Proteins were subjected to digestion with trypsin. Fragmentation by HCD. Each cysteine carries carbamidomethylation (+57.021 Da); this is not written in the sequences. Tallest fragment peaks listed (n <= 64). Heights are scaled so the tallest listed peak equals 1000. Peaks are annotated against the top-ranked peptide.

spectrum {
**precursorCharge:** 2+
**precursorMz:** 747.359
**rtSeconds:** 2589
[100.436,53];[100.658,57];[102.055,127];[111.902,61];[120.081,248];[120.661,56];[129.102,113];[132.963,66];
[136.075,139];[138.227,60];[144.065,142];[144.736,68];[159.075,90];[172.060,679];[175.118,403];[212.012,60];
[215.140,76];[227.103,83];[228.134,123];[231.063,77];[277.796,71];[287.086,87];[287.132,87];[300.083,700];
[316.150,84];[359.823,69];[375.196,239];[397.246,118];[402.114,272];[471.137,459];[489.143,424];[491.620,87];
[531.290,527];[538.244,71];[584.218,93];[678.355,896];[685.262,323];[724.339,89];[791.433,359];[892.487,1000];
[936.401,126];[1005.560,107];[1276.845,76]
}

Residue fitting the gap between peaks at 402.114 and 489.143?
Observed 87.029, residue mass 87.032, matched to serine (S).

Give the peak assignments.
y1+ at 175.118; y3+ at 375.196; y5+ at 531.290; y6+ at 678.355; y7+ at 791.433; y8+ at 892.487; y9+ at 1005.560; b1+ at 172.060; b2+ at 287.086; b3+ at 402.114; b4+ at 489.143; y2-NH3+ at 287.132; b4-H2O+ at 471.137; b5-H2O+ at 584.218; b6-H2O+ at 685.262; a1+ at 144.065; int LT at 215.140; int GVA at 228.134; int DSL at 316.150; Imm-E at 102.055; Imm-F at 120.081

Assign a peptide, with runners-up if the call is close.
[Acetyl]-EDDSLTIFGVAER
Confidence: very strong, 99%

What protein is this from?
Neurofascin (NFASC, O94856), residues 573 to 585.

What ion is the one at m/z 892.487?
m/z 892.487 = y8+; the last 8 residues (TIFGVAER), charge 1+.